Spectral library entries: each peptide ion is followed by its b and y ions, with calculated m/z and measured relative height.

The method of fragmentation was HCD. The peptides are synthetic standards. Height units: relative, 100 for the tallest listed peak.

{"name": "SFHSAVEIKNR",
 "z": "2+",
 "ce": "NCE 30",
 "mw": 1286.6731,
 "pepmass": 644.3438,
 "m_z": [175.119,289.162,372.167,417.257,459.199,527.294,530.236,530.341,600.828,629.304,659.383,758.452,829.489,916.521,1053.580],
 "i": [13,4,37,6,13,100,8,12,8,9,23,28,40,89,10],
 "label": ["y1","y2","b3","y3","b4","y9++","b5","y4","y10++","b6","y5","y6","y7","y8","y9"]}

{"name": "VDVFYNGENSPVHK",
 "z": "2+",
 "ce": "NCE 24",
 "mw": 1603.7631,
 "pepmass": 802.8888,
 "m_z": [147.113,215.103,284.172,314.171,383.240,461.239,480.293,491.241,567.325,572.773,624.303,646.307,681.368,695.841,729.836,738.346,753.355,810.410,867.432,924.410,981.475,1125.485,1144.538,1291.607,1321.606,1390.675,1458.665],
 "i": [14,26,26,83,4,25,27,3,15,22,15,58,22,66,3,7,20,10,56,3,100,9,91,39,4,6,8],
 "label": ["y1","b2","y2","b3","y3","b4","y4","y9++","y5","y10++","b5","y11++","y6","y12++","b13++","b6","y13++","y7","y8","b8","y9","b10","y10","y11","b12","y12","b13"]}

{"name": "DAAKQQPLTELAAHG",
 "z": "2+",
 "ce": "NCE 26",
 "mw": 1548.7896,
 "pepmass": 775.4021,
 "m_z": [213.098,284.135,355.172,386.203,468.257,514.262,642.321,646.852,682.370,698.347,717.889,737.886,908.484,1036.542,1164.601,1337.706],
 "i": [60,20,10,20,10,40,50,40,30,10,30,40,100,30,30,20],
 "label": ["y2","y3","y4","b4","y5","b5","b6","y12++","y13++","y7","y14++","b14++","y9","y10","y11","b13"]}

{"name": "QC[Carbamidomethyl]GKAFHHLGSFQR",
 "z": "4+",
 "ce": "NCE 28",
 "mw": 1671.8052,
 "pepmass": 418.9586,
 "m_z": [175.119,225.627,289.096,303.178,327.839,354.195,376.861,400.540,422.725,450.246,462.246,483.722,491.254,500.238,515.589,537.278,564.789,568.775,594.299,600.307,664.355,685.825,692.865,707.383,844.442],
 "i": [21,8,2,63,1,4,2,4,33,35,17,3,24,2,16,34,10,2,100,21,2,2,3,34,10],
 "label": ["y1","y3++","b2","y2","y8+++","y6++","y9+++","y10+++","y7++","y3","y12+++","b8++","y8++","b13+++","y13+++","y4","y9++","b10++","y5","y10++","y11++","b12++","y12++","y6","y7"]}

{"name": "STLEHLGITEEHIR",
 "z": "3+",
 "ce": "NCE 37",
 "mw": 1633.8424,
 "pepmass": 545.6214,
 "m_z": [175.119,189.087,213.135,277.656,288.203,302.171,342.177,392.701,425.262,431.214,449.243,477.754,534.296,541.280,554.305,568.273,602.825,681.357,683.347,723.889,738.378,774.412,784.395,851.462,897.479,954.500,1067.584,1081.552,1204.643],
 "i": [30,26,14,3,24,2,2,16,48,2,2,7,5,2,53,14,28,10,48,6,28,3,76,7,13,100,47,2,3],
 "label": ["y1","b2","y3++","y4++","y2","b3","y5++","y6++","y3","b4","y7++","y8++","y9++","b10++","y4","b5","y10++","b6","y5","y12++","b7","y13++","y6","b8","y7","y8","y9","b10","y10"]}